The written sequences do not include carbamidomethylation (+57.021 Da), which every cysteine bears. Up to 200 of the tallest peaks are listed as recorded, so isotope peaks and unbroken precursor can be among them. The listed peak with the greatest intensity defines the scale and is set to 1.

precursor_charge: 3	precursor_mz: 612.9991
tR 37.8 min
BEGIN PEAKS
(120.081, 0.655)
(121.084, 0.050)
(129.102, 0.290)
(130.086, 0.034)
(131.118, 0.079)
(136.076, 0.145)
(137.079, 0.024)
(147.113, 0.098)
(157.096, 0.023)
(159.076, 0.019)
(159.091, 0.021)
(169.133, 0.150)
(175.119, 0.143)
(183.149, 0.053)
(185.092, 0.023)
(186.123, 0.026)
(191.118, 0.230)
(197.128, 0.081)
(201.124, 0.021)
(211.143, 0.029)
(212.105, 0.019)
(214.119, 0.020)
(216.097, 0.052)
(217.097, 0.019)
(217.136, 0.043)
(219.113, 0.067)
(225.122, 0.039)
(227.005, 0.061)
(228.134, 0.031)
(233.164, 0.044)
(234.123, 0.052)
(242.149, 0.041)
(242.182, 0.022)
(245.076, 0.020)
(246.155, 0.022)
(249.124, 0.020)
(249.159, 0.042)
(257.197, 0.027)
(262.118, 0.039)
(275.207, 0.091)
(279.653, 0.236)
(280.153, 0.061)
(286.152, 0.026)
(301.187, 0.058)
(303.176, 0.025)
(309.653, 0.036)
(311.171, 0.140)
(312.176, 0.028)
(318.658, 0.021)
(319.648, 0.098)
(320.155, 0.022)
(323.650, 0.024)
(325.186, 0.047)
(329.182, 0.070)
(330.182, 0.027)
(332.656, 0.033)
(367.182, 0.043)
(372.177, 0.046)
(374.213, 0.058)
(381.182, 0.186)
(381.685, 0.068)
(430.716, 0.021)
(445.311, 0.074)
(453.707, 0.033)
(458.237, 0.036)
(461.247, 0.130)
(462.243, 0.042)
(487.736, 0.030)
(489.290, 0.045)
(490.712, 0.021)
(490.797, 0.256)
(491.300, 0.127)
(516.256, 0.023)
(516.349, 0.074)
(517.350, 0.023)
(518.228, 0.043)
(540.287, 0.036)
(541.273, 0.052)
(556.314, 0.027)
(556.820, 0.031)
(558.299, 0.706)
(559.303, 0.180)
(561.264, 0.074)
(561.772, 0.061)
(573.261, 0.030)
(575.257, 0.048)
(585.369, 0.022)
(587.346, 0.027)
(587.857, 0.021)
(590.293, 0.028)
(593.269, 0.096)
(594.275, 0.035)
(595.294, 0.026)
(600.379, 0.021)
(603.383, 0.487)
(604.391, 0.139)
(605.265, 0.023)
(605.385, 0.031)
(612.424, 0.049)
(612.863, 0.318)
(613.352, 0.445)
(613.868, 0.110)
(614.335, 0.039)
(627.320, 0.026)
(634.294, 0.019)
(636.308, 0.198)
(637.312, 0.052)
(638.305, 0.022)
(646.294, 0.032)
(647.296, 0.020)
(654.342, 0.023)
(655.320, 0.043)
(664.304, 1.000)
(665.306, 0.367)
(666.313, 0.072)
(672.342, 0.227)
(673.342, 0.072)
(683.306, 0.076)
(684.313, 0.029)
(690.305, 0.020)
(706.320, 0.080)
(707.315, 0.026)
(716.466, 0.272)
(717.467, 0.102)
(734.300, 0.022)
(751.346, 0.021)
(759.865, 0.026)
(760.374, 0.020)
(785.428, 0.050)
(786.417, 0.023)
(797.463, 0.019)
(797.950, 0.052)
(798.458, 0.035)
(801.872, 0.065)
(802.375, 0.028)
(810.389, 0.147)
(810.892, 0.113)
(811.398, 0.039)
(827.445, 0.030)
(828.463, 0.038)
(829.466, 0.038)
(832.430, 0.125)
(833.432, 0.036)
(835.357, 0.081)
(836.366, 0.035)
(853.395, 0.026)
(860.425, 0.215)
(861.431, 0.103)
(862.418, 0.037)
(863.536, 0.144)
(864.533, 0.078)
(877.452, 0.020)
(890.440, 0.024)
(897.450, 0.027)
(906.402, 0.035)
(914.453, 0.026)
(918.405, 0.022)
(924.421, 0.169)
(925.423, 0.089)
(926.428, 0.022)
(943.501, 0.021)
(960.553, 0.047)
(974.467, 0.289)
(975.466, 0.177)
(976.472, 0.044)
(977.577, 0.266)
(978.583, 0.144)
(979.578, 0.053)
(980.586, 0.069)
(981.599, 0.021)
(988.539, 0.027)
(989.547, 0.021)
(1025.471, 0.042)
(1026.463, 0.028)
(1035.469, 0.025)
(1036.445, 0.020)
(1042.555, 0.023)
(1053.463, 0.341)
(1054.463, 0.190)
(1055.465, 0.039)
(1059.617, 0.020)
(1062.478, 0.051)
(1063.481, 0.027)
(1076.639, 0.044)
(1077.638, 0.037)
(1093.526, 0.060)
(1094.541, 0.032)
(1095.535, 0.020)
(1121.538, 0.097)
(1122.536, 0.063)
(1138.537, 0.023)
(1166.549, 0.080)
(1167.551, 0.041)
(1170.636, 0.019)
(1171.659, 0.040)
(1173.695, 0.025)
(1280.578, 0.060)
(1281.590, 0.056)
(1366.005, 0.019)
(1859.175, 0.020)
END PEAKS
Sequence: ARDYSAPVNFISAGLKK (90%)
PTMs: none
Molecular formula: C83H133N23O24
Monoisotopic mass: 1835.9894 Da
Bonds covered: 11 of 16
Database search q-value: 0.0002
Protein: Tuftelin-interacting protein 11 (TFIP11, Q9UBB9)
Organism: Homo sapiens
Neutral mass: 1835.975 Da
Fragment assignments:
F immonium: 120.081
F immonium M+1: 121.084
y1-H2O: 129.102
y1-NH3: 130.086
Y immonium: 136.076
Y immonium M+1: 137.079
y1: 147.113
SA internal: 159.076
PV-CO internal: 169.133
VN-CO internal: 186.123
PV internal: 197.128
IS internal: 201.124
VN internal: 214.119
SAG internal: 216.097
NF-CO internal: 234.123
AGL internal: 242.149
y2-H2O: 257.197
NF internal: 262.118
y2: 275.207
PVN internal: 311.171
PVN internal M+1: 312.176
b6-H2O^2: 323.650
ISAG internal: 329.182
b6^2: 332.656
b7-H2O^2: 372.177
b7^2: 381.182
b7^2 M+1: 381.685
b8^2: 430.716
y4: 445.311
PVNF internal: 458.237
b9^2: 487.736
y9^2: 489.290
y5: 516.349
y5 M+1: 517.350
b5-H2O: 575.257
y6-H2O: 585.369
y11^2: 587.346
b5: 593.269
b5 M+1: 594.275
y6: 603.383
y6 M+1: 604.391
a6: 636.308
a6 M+1: 637.312
b6-H2O: 646.294
b6-H2O M+1: 647.296
b6: 664.304
b6 M+1: 665.306
b6 M+2: 666.313
y7: 716.466
y7 M+1: 717.467
a8: 832.430
a8 M+1: 833.432
b8: 860.425
b8 M+1: 861.431
y8: 863.536
y8 M+1: 864.533
y9-NH3: 960.553
b9: 974.467
b9 M+1: 975.466
b9 M+2: 976.472
y9: 977.577
y9 M+1: 978.583
y9 M+2: 979.578
y10-NH3: 1059.617
y10: 1076.639
y10 M+1: 1077.638
b10: 1121.538
b10 M+1: 1122.536
y11: 1173.695
Likely interfering peptide: AFTGREFDELNPSAQR (3+, m/z 613.30): y1 175.119, b2 219.113, y2 303.176, y3 374.213, y4 461.247, y5 558.299, y6 672.342, y7 785.428, b8 924.421, b9 1053.463, b10 1166.549

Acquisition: Sample: Homo sapiens. The digestion used trypsin. Precursors were fragmented using HCD; instrument: Orbitrap Exploris 480.